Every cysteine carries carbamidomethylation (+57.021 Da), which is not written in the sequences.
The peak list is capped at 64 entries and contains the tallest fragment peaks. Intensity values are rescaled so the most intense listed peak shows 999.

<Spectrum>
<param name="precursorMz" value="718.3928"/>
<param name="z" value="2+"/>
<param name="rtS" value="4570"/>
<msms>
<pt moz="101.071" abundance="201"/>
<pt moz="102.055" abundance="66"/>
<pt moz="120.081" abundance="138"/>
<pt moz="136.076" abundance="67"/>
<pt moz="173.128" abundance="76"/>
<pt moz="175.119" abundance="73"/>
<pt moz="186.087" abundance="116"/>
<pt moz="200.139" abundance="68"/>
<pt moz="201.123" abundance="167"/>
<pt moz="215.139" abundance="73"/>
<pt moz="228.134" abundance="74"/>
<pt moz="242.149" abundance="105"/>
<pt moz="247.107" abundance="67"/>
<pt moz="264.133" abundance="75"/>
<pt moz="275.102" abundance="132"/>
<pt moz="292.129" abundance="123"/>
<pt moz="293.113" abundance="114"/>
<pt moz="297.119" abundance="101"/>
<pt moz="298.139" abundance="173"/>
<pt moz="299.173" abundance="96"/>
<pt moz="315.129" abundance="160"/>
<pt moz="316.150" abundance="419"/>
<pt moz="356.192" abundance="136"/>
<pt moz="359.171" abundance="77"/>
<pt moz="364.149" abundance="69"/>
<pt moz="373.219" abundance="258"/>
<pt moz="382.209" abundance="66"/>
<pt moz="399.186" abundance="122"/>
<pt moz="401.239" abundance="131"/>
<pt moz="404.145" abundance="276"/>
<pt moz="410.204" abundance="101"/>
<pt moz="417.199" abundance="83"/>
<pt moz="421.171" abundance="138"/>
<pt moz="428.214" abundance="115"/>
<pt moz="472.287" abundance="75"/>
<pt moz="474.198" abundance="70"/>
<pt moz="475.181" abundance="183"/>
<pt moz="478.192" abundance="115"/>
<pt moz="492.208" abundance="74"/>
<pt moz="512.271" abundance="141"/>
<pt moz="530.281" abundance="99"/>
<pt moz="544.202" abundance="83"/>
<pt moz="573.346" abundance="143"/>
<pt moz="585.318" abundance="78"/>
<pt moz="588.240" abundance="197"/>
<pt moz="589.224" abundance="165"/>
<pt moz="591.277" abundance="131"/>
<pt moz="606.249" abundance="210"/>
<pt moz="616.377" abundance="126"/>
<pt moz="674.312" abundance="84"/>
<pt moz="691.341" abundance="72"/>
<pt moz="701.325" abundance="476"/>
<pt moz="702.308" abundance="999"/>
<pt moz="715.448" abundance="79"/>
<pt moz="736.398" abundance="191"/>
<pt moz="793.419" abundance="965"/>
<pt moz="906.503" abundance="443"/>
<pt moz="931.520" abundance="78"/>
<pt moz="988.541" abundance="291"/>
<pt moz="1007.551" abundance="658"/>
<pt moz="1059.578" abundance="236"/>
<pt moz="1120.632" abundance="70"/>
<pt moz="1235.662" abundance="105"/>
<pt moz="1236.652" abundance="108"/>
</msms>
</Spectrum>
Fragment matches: {"793.419": "y7", "1007.551": "y9", "906.503": "y8", "316.150": "b3", "373.219": "y3", "736.398": "y6", "298.139": "b3-H2O", "201.123": "b2", "512.271": "b5-H2O", "356.192": "y3-NH3", "1235.662": "y11", "530.281": "b5", "417.199": "int SDIT", "173.128": "a2", "472.287": "y4", "175.119": "y1", "1120.632": "y10", "136.076": "imm(Y)"}
Top hit: LSDITLGYTVPTR
Match probability: 99%
Mods: none
Mass error: -0.6 ppm
Share of listed intensity explained: 38%
Backbone bonds with an ion: 9 of 12
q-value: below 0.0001
Order taken from the database: L1-S2, Y8-T9, P11-T12

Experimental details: Cleaved with trypsin. Spectra were acquired by HCD fragmentation; the instrument was Orbitrap Exploris 480.